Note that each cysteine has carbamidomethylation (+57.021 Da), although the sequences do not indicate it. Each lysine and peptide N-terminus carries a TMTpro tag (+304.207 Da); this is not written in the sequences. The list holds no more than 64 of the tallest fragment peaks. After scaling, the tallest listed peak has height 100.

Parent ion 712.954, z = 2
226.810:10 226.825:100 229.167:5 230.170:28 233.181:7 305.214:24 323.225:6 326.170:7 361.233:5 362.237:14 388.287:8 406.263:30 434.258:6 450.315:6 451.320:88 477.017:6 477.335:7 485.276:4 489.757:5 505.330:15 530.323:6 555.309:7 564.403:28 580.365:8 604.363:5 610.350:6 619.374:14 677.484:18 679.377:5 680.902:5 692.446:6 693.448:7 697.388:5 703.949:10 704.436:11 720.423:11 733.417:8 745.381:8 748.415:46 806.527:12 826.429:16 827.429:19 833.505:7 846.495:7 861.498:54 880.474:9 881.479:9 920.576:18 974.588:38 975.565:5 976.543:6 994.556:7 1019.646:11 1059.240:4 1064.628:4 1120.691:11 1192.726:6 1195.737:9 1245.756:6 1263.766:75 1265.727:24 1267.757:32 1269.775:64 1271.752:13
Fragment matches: [(451.320, "y1 +K"), (564.403, "y2 +I"), (677.484, "y3 +L"), (806.527, "y4 +E"), (920.576, "y5 +N"), (1019.646, "y6 +V"), (406.263, "b1 +T"), (505.330, "b2 +V"), (619.374, "b3 +N"), (748.415, "b4 +E"), (861.498, "b5 +L"), (974.588, "b6 +I"), (477.335, "a2"), (720.423, "a4"), (833.505, "a5"), (703.949, "prec-H2O^2"), (704.436, "prec-NH3^2"), (305.214, "cleaved tag")]
First choice: TVNELIK
Confidence: 99%
Modifications: only the fixed ones; Monoisotopic mass: 1423.8896 Da; Share of listed intensity explained: 42%; Source protein: Uncharacterized protein (Bd3261, Q6MIA5); Protein's organism: Bdellovibrio bacteriovorus

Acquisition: The peptides result from digestion with trypsin. Source instrument: Orbitrap Fusion Lumos.